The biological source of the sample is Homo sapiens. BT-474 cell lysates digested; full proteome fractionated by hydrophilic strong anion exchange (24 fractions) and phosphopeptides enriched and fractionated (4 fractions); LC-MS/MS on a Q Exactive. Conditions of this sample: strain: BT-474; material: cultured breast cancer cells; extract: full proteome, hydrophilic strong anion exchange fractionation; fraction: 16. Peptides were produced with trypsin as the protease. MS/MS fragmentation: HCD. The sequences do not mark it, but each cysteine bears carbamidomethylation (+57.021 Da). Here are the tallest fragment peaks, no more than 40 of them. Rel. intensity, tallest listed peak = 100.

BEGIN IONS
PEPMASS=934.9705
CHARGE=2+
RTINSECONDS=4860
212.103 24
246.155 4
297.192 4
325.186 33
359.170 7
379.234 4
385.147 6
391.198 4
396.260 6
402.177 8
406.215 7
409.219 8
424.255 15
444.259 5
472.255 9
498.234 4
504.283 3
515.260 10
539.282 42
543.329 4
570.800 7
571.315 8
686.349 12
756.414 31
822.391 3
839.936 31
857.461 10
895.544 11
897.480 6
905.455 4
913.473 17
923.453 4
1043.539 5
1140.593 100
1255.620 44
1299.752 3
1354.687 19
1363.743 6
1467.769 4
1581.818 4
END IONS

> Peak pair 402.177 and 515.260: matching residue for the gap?
The spacing comes out at 113.083. That corresponds to leucine or isoleucine (L/I), residue mass 113.084.

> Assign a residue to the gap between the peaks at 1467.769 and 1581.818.
Measured gap 114.049 versus residue mass 114.043: a match to asparagine (N).

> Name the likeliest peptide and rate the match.
  [+43.0058]-FPNLVDPWTPHLYAR [99%]

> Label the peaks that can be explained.
mz,ion
246.155,y2
409.219,y3
756.414,y6
857.461,y7
1043.539,y8
1140.593,y9
570.800,y9^2
1255.620,y10
1354.687,y11
1467.769,y12
1581.818,y13
839.936,y14^2
402.177,b3
515.260,b4
385.147,b3-NH3
498.234,b4-NH3
212.103,int. PN
325.186,int. PNL
424.255,int. PNLV
539.282,int. PNLVD

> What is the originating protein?
Condensin complex subunit 1 (NCAPD2, Q15021), residues 1086 to 1100.

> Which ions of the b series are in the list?
b3 and b4.